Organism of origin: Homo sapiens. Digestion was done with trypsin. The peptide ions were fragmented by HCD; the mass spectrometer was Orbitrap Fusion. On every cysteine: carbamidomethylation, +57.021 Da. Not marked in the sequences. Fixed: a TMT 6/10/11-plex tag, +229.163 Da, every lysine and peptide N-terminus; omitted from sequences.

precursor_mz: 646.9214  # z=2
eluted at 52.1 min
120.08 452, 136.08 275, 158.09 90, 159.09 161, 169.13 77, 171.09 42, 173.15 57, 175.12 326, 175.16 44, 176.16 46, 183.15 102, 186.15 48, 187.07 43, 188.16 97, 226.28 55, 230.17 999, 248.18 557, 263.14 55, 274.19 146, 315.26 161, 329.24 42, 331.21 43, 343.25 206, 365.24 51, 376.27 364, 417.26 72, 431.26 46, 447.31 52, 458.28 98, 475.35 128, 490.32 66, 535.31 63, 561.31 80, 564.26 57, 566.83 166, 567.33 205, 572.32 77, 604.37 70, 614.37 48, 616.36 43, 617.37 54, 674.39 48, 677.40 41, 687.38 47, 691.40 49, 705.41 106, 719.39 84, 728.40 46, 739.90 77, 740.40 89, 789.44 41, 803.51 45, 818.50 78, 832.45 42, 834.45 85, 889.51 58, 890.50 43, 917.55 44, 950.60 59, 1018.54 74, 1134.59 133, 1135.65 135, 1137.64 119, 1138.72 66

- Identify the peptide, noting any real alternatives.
  LFNTIVK (confident)

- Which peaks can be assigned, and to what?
  120.08: immonium F
230.17: cleaved tag
315.26: a1+
343.25: b1+
376.27: y1+
475.35: y2+
490.32: b2+
604.37: b3+
705.41: b4+
803.51: y5+
818.50: b5+
917.55: b6+
950.60: y6+

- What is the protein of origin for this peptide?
  Ras GTPase-activating protein 2 (RASA2, Q15283), residues 463 to 469.

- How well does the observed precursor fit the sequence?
  The calculated m/z is 646.9208, so the error is +1.0 ppm.

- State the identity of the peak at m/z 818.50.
  The peak at m/z 818.50 belongs to b5+, i.e. the first 5 residues (LFNTI), charge 1+.

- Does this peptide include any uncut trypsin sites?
  No.